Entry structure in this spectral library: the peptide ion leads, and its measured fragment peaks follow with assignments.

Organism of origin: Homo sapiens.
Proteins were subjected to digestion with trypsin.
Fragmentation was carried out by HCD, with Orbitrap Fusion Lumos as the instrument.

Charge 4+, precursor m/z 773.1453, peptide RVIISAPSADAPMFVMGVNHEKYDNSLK
153.102 5
167.081 5 internal PS-H2O
185.091 5 internal PS
201.105 11 internal PM-CO
215.138 7
228.134 18
229.100 14 internal PM
238.118 5
243.133 8
244.165 10
311.705 5 b6-H2O(2+)
357.176 7
369.261 7 b3
371.155 37 internal PSAD
376.168 10 internal PMF
391.233 6
428.213 10
439.265 5 b9-H2O(2+)
442.193 11 internal PSADA
461.272 8 y4
475.236 9 internal PMFV
482.344 13 b4
541.300 9 b11(2+)
551.365 7 b5-H2O
569.376 14 b5
612.419 17 a6
640.413 100 b6
670.324 36 y17(3+)
691.376 11
702.349 11 y12(2+)
764.398 5
767.869 20 y13(2+)
806.487 9 b8-H2O
817.398 24 y14(2+)
817.720 9
824.498 12 b8
879.915 12
886.543 9
887.546 10
890.937 41 y15(2+)
895.536 5 b9
918.485 7
956.456 19 y16(2+)
987.586 7
989.521 6
996.479 14
1004.983 100 y17(2+)
1010.562 43 b10
1040.501 17 y18(2+)
1081.599 42 b11
1088.594 8
1098.014 13 y19(2+)
1118.619 14
1133.542 12
1177.051 12 y21(2+)
1187.661 7
1189.655 14
1202.677 6
1203.683 12
1247.598 9 y10
1305.665 6
1318.698 23
1403.690 12 y12
1534.724 7 y13
Conf.: firm, 99%

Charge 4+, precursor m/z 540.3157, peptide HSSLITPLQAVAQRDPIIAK
110.071 12 imm H
129.102 12 y1-H2O
130.086 6 y1-NH3
147.112 14 y1
170.117 18
183.149 31 internal PL-CO
200.139 6 y2-H2O
211.144 18 internal PL
218.149 31 y2
225.098 16 b2
311.171 15 b6-H2O(2+)
312.130 7 b3
320.176 26 b6(2+)
331.233 13 y3
339.202 17 internal PLQ
345.700 5
359.697 14 b7-H2O(2+)
397.219 8 a4
407.203 15 b4-H2O
410.239 9 internal PLQA
425.214 70 b4
431.253 5
489.287 5
490.269 11
504.211 6
506.300 7 y9(2+)
507.302 60 y14(3+)
510.303 18 a5
520.287 9 b5-H2O
522.290 39
535.811 7 prec-H2O(4+)
536.061 7 prec-NH3(4+)
538.298 84 b5
555.834 11 y10(2+)
581.340 5
591.353 40 y11(2+)
595.329 17
595.838 5
603.324 6
621.334 68 b6-H2O
639.345 49 b6
641.338 9
646.376 8 y12-H2O(2+)
646.871 23 y12-NH3(2+)
652.380 6
655.382 96 y12(2+)
711.924 38 y13(2+)
751.937 5
760.450 100 y14(2+)
769.393 16
777.407 5
810.972 11 y15(2+)
848.443 8
849.477 7 b8
851.472 6
962.503 6
964.552 7
979.530 30
1011.592 10 y9
1092.614 9
1110.656 6 y10
1181.693 7 y11
1189.665 8
1302.750 7
Conf.: firm, 99%